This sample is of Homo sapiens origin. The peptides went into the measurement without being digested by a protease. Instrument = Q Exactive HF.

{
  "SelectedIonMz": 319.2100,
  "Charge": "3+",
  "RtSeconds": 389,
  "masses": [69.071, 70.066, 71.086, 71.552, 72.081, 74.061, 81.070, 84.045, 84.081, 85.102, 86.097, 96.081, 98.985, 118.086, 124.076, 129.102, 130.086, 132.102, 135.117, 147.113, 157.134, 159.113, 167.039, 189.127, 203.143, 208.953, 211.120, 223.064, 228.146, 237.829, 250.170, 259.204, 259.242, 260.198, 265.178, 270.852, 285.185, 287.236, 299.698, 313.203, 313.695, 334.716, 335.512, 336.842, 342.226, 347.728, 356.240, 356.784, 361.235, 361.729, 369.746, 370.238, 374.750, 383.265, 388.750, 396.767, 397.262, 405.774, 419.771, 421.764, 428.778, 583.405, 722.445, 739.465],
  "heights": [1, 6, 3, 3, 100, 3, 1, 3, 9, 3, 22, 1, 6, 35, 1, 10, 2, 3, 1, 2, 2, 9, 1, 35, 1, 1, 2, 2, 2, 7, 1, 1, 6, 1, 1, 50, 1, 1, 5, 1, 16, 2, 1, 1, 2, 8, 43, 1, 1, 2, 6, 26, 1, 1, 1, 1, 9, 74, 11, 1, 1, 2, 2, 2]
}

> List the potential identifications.
ARKGRGLVV - confident

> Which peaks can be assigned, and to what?
72.081 [Imm-V]; 84.081 [Imm-K-NH3]; 86.097 [Imm-L/I]; 118.086 [y1]; 211.120 [b2-NH3]; 228.146 [b2]; 285.185 [b5^2]; 313.203 [precursor-H2O^3]; 313.695 [b6^2]; 342.226 [internal RKG]; 356.240 [b3]; 361.235 [b7-H2O^2]; 370.238 [b7^2]; 419.771 [b8^2]; 722.445 [b7-NH3]; 739.465 [b7]

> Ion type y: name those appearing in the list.
y1.

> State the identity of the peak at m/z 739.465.
That's b7 at m/z 739.465, in other words the first 7 residues (ARKGRGL), charge 1+.

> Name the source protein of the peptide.
Thioredoxin-like protein 4A (TXNL4A, P83876), residues 123 to 131.

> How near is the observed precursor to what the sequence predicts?
Error -0.5 ppm vs. calculated m/z 319.2102.